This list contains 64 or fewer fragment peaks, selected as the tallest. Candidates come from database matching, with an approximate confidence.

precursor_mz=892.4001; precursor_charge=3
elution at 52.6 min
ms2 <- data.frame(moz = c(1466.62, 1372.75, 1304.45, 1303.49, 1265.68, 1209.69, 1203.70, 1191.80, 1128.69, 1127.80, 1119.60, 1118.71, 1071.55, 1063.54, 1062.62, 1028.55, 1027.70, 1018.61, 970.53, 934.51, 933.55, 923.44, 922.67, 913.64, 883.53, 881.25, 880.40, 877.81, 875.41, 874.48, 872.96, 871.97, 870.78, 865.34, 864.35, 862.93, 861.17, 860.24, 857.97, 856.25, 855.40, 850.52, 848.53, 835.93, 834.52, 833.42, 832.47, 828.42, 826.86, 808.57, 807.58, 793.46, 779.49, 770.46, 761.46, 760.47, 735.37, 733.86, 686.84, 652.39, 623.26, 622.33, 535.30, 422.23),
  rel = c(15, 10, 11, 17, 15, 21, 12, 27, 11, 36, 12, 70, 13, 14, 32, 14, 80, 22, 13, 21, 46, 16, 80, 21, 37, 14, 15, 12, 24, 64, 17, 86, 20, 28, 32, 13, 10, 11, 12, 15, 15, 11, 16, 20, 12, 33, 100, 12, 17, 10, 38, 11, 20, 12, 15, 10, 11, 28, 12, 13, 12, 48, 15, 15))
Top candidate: NHPDFMIDWM[Oxidation]YFETPLSIQM[Oxidation]K
Confidence: highly likely
Other candidates: nothing close
Mods: oxidation on M10 and oxidation on M20
Chemical formula: C122H175N27O35S3
Bond coverage: 13 of 20
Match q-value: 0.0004
Precursor neutral mass: 2674.178 Da
Residues whose order the peaks leave open: N1-I7, M20-K21
Marked peaks: 422.23 -> y3, 535.30 -> y4, 622.33 -> y5, 623.26 -> y5 isotope, 652.39 -> b10++, 686.84 -> y11++, 733.86 -> b11++, 735.37 -> y6, 760.47 -> y12++, 807.58 -> b12++, 832.47 -> y7, 833.42 -> y7 isotope, 855.40 -> b7, 862.93 -> b13-H2O++, 871.97 -> b13++, 913.64 -> b14-H2O++, 922.67 -> b14++, 933.55 -> y8, 934.51 -> y8 isotope, 970.53 -> b8, 1018.61 -> b16-H2O++, 1027.70 -> b16++, 1062.62 -> y9, 1063.54 -> y9 isotope, 1118.71 -> b18-H2O++, 1127.80 -> b18++, 1191.80 -> b19++, 1203.70 -> y19-H2O++, 1209.69 -> y10, 1303.49 -> b10, 1304.45 -> b10 isotope, 1372.75 -> y11, 1466.62 -> b11

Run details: Mass spectrometer: Orbitrap Fusion ETD. Fragmentation method: CID. MS2 resolution: low (0.5 m/z tolerance). The peptides are synthetic standards.